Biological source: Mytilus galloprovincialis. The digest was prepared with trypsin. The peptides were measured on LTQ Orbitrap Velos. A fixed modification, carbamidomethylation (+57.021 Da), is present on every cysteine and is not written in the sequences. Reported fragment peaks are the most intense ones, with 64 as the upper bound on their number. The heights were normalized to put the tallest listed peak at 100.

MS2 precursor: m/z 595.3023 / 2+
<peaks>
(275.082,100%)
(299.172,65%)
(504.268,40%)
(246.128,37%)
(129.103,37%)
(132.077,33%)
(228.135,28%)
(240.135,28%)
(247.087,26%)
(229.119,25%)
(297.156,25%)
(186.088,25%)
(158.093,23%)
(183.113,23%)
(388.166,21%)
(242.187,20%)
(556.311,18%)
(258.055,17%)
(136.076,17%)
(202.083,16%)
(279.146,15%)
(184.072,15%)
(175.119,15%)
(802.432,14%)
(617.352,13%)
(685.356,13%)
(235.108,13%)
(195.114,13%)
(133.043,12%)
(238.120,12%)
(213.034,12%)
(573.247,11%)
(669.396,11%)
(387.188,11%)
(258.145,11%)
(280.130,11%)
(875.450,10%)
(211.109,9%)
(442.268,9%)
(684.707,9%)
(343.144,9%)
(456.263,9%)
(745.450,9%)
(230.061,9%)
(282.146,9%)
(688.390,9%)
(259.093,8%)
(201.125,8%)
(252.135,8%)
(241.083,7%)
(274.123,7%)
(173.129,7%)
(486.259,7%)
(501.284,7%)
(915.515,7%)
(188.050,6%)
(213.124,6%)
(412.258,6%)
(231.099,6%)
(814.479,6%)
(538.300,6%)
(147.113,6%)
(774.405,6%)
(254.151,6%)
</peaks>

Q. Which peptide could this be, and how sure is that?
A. NCINALKEEV
Certainty: high, 99%
Lower-ranked matches: none in contention

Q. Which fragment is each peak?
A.
immonium C(cam)	133.043
y2-H2O	229.119
a2	247.087
b2-NH3	258.055
b2	275.082
internal INA	299.172
internal KEE	387.188
b3	388.166
internal INAL	412.258
internal ALKE	442.268
y4-H2O	486.259
y4	504.268
b5	573.247
y5	617.352
y6	688.390
y7	802.432
y8	915.515

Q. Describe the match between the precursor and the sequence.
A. The error is +7.7 ppm, given a calculated m/z of 595.2977.

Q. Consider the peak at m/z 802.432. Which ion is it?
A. The ion y7 gives the peak at m/z 802.432; it corresponds to the last 7 residues (NALKEEV), charge 1+.

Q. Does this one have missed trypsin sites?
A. Cleavage was missed after K7, for a total of 1.